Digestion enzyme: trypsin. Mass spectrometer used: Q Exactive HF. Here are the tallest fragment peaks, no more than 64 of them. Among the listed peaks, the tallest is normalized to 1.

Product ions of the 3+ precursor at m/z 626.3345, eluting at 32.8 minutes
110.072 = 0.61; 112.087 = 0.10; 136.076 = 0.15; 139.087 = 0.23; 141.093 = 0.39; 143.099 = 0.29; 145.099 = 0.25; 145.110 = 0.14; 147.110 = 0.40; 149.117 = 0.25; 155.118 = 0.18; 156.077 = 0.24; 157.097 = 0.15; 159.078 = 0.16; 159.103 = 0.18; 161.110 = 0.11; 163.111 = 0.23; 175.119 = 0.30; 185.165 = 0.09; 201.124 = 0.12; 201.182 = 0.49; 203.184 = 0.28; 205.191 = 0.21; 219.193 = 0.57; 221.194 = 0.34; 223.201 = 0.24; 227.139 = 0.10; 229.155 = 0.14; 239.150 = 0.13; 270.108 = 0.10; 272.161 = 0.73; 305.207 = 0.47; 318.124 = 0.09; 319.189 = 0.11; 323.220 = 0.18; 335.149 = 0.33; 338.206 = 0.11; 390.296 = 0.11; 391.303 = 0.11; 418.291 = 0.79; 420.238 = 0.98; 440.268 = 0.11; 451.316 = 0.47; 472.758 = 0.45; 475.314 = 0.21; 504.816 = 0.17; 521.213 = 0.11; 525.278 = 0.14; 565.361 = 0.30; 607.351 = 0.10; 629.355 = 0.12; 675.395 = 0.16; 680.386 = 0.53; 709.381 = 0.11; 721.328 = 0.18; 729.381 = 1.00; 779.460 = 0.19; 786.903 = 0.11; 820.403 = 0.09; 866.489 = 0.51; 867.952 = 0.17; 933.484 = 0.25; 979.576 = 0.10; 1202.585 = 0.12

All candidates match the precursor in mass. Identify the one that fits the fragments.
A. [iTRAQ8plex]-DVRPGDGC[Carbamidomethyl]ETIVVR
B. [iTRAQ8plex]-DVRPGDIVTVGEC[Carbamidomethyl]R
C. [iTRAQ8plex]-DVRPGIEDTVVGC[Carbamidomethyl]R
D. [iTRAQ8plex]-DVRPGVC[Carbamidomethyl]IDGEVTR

Which one? B, [iTRAQ8plex]-DVRPGDIVTVGEC[Carbamidomethyl]R. Matching b and y ions: 7 for A, 12 for B, 6 for C and 5 for D.

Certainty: 0.99
Fragment matches: 112.087: imm(R-NH3) | 175.119: y1 | 270.108: internal PGD | 318.124: y2-NH3 | 335.149: y2 | 338.206: b3++ | 420.238: b1 | 472.758: b6++ | 521.213: y4 | 629.355: b9++ | 721.328: y6 | 729.381: y13++ | 820.403: y7 | 933.484: y8 | 1202.585: y11